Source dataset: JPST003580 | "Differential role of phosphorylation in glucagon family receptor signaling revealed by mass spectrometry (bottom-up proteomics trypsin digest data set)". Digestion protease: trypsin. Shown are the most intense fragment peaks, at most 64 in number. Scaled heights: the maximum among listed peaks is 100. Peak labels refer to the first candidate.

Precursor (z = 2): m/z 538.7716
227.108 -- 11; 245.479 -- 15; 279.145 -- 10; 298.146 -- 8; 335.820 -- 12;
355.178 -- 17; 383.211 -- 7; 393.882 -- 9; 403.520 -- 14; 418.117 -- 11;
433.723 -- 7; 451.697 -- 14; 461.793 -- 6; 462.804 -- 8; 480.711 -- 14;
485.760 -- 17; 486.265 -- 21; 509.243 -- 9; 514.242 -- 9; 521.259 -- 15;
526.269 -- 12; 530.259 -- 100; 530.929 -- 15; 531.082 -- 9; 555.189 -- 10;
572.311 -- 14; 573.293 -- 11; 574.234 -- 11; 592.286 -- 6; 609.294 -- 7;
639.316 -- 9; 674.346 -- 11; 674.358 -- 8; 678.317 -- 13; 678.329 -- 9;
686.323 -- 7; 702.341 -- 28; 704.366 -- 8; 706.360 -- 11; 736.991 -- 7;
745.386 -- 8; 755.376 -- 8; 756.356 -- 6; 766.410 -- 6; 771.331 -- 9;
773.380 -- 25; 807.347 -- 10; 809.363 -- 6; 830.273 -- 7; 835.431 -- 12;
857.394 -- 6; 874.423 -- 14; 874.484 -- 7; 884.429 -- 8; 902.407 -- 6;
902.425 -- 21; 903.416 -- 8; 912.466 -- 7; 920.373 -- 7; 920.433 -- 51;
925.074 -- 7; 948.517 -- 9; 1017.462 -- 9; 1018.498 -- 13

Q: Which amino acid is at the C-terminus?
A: R (arginine).

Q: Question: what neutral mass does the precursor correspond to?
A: It is 1075.529 Da, since (m/z − 1.00728) × 2 gives that value.

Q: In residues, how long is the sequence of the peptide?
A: 9 amino acid residues.

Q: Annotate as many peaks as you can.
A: y6 (678.317), y7 +E (807.347), y8 +L (920.433), b4 (486.265), b5 +S (573.293), b6 +E (702.341), b7 +A (773.380), b8 +E (902.425), y8-NH3 (903.416), b7-H2O (755.376), b7-NH3 (756.356), a6 (674.346), a7 (745.386), a8 (874.423), prec-NH3++ (530.259)

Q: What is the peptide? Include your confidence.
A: RLESSEAER 99%